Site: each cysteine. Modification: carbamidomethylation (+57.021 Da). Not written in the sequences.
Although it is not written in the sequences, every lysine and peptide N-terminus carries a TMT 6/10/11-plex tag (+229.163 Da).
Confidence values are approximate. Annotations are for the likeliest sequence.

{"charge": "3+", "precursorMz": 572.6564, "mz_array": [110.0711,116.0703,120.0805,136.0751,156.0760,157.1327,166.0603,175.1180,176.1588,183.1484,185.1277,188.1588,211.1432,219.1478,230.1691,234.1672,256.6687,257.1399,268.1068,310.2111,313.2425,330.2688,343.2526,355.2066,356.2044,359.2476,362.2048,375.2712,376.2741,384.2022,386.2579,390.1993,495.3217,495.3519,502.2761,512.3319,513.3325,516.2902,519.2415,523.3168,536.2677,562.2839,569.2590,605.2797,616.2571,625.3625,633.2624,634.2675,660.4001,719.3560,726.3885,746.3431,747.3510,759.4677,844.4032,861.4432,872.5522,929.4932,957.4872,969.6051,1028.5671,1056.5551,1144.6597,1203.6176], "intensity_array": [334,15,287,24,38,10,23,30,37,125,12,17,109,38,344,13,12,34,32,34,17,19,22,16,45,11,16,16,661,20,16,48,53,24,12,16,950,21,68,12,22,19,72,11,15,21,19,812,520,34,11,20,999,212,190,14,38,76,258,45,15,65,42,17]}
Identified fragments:
immonium H 110.0711
immonium F 120.0805
internal-LP-CO 183.1484
internal-LP 211.1432
tag ion 230.1691
internal-PIV 310.2111
y1-NH3 359.2476
a1 362.2048
y1 376.2741
internal-VFH 384.2022
b1 390.1993
y2-H2O 495.3217
y2 513.3325
b2 519.2415
b3-H2O 616.2571
b3 634.2675
y3 660.4001
a4 719.3560
b4 747.3510
y4 759.4677
b5 844.4032
y5 872.5522
a6 929.4932
b6 957.4872
y6 969.6051
a7 1028.5671
b7 1056.5551
b8 1203.6176
Possible identities:
#1 CEDLPIVFHK (very high)
Chemical formula: C73[13C]8H128N16[15N]2O20S
Monoisotopic mass: 1714.9482 Da
Precursor mass error: -0.5 ppm
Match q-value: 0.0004
Source protein: Uncharacterized protein (NEMVEDRAFT_v1g193865, A7SV11)
Protein positions: 107-116
Observed mass: 1714.947 Da
Stretches of unproven order: none

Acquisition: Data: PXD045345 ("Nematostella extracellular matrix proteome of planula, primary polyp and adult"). Species sampled: Nematostella vectensis. Conditions of this sample: material: decellularized mesoglea (extracellular matrix). The sample was digested using trypsin. Instrument for these spectra: Q Exactive.